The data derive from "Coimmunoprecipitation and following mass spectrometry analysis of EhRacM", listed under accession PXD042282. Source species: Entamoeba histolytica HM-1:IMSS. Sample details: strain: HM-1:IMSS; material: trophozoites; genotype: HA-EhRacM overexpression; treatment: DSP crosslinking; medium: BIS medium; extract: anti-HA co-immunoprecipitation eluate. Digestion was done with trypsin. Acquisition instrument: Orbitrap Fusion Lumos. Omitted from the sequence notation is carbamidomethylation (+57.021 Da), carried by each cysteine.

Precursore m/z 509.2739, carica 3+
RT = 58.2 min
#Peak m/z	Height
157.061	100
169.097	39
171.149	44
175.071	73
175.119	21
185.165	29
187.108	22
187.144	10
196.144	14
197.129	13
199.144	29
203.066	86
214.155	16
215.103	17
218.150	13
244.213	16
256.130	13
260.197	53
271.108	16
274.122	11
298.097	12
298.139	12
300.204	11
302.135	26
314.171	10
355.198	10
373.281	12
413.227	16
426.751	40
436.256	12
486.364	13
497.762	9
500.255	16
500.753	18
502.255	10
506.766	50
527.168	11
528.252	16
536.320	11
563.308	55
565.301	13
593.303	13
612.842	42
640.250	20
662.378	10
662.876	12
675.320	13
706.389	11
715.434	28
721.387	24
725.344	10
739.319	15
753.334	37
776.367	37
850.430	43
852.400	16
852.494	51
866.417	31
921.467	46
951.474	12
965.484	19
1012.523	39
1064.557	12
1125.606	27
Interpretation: SDVVLCHNDLLLK, probability 0.99
Mods: only the fixed ones | Theoretical neutral mass: 1524.7970 Da | Intensity explained: 41% | Cleavages seen: 9 of 12 | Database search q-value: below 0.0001 | Taxon: Entamoeba histolytica
Marked peaks:
| m/z | ion |
|---|---|
| 203.066 | b2+ |
| 175.071 | a2+ |
| 563.308 | y9++ |
| 260.197 | y2+ |
| 852.494 | y7+ |
| 506.766 | y8++ |
| 612.842 | y10++ |
| 426.751 | y7++ |
| 1012.523 | y8+ |
| 715.434 | y6+ |
| 1125.606 | y9+ |
| 302.135 | b3+ |
| 486.364 | y4+ |
| 662.876 | y11++ isotope |
| 373.281 | y3+ |
| 527.168 | int. CHND |
| 187.144 | y3++ |
| 662.378 | y11++ |
| 314.171 | int. DVV |
| 497.762 | y8-H2O++ |